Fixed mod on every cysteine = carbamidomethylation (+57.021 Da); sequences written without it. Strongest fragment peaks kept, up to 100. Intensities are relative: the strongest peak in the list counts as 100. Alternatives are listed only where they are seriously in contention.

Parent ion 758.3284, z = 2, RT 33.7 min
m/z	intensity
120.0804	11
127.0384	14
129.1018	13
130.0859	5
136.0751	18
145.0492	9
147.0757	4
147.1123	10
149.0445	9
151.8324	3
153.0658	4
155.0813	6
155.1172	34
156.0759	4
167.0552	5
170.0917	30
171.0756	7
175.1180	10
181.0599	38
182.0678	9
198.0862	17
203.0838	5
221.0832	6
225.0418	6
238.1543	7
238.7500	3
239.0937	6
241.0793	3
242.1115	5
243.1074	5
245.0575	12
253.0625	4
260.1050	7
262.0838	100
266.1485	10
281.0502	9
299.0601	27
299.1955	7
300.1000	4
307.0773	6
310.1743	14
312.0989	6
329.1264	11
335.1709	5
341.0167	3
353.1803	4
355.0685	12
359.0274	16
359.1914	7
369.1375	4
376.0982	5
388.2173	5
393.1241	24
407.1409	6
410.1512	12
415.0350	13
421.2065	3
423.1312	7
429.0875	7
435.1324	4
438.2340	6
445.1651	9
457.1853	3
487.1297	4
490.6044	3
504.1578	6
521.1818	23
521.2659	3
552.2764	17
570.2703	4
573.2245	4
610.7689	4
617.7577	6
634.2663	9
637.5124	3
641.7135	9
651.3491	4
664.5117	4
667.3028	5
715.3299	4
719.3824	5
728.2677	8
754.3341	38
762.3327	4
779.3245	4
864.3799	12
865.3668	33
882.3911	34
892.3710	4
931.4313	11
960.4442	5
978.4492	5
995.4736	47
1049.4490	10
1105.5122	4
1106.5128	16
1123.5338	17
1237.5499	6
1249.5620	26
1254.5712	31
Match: NM(+15.99)MQIQSDNQYK (confidence 99%)
Chemical formula: C61H98N18O23S2 | Monoisotopic mass: 1514.6494 Da | Matched intensity: 52% | Bonds covered: 10 of 11 | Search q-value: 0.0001 | From protein: Nebulin (Neb, A0A571BF58) | Neutral mass: 1514.642 Da | Stretches of unproven order: N1-M2
Labelled peaks: 147.1123 (y1), 310.1743 (y2), 438.2340 (y3), 552.2764 (y4), 667.3028 (y5), 754.3341 (y6), 882.3911 (y7), 995.4736 (y8), 1123.5338 (y9), 1254.5712 (y10), 262.0838 (b2), 393.1241 (b3), 521.1818 (b4), 634.2663 (b5), 762.3327 (b6), 129.1018 (y1-H2O), 130.0859 (y1-NH3), 421.2065 (y3-NH3), 864.3799 (y7-H2O), 865.3668 (y7-NH3), 978.4492 (y8-NH3), 1105.5122 (y9-H2O), 1106.5128 (y9-NH3), 1237.5499 (y10-NH3), 198.0862 (b2-CH4SO), 245.0575 (b2-NH3), 329.1264 (b3-CH4SO), 376.0982 (b3-NH3), 457.1853 (b4-CH4SO), 504.1578 (b4-NH3), 570.2703 (b5-CH4SO), 243.1074 (int(NQ)), 260.1050 (int(MQ)), 407.1409 (int(M(+15.99)MQ)), 445.1651 (int(QSDN)), 136.0751 (immonium Y)

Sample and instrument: The biological source of the sample is Mus musculus. The protease here was trypsin. The instrument in this experiment was Q Exactive HF; ions were fragmented by HCD.